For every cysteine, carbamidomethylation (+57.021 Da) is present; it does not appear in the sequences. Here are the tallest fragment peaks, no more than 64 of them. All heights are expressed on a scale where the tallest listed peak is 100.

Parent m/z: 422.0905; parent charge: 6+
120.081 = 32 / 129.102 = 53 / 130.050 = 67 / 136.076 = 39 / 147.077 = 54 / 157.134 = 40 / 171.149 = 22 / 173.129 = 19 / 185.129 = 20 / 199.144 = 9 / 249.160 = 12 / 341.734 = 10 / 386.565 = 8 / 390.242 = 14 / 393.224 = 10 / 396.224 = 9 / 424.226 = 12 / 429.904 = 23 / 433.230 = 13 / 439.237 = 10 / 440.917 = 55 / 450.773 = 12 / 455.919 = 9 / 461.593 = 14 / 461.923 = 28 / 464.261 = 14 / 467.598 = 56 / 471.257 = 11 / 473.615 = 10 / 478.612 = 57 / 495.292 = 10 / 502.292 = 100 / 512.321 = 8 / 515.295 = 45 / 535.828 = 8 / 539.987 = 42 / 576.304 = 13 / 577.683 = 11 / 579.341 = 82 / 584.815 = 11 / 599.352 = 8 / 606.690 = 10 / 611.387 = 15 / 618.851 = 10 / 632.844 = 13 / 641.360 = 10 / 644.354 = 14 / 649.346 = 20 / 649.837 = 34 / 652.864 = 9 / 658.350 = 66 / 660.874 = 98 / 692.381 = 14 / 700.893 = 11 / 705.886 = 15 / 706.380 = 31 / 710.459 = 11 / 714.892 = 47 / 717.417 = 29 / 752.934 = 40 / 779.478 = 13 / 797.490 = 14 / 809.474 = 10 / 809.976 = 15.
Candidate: VVKVANVSLLALYKEKKERPRS (prob. 0.99)
Molecular formula: C114H199N33O31 | Calculated monoisotopic mass: 2526.5010 Da | Matched intensity: 48% | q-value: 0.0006 | Protein: Small ribosomal subunit protein uS12 (LOC113494599, A0A7E5VKI7) | Location: 122-143 | Species: Trichoplusia ni | Measured neutral mass: 2526.499 Da | Order not shown by the fragments: K3-N6, K14-E15, E18-S22
Labelled peaks: 136.076 = immonium Y, 157.134 = LA-28 internal, 171.149 = a2, 185.129 = LA internal, 199.144 = b2, 386.565 = y9^3, 390.242 = b8-18^2, 440.917 = y10^3, 450.773 = y7^2, 478.612 = y11^3, 502.292 = y12^3, 539.987 = y13^3, 577.683 = y14^3, 579.341 = y9^2, 606.690 = y15^3, 611.387 = b6, 644.354 = y5, 660.874 = y10^2, 710.459 = b7, 717.417 = y11^2, 752.934 = y12^2, 779.478 = b8-18, 797.490 = b8, 809.474 = y13^2, 809.976 = y13^2 13C

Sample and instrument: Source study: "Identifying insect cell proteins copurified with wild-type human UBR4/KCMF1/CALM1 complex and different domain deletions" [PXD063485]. This sample is of Trichoplusia ni origin. The sample: strain: High Five cells; material: purified recombinant human UBR4/KCMF1/CALM1 complex with copurified insect proteins; extract: HisTrap affinity and size-exclusion purification. Protease used: Asp-N. Peptides were fragmented with HCD and the spectra were recorded on Orbitrap Exploris 480.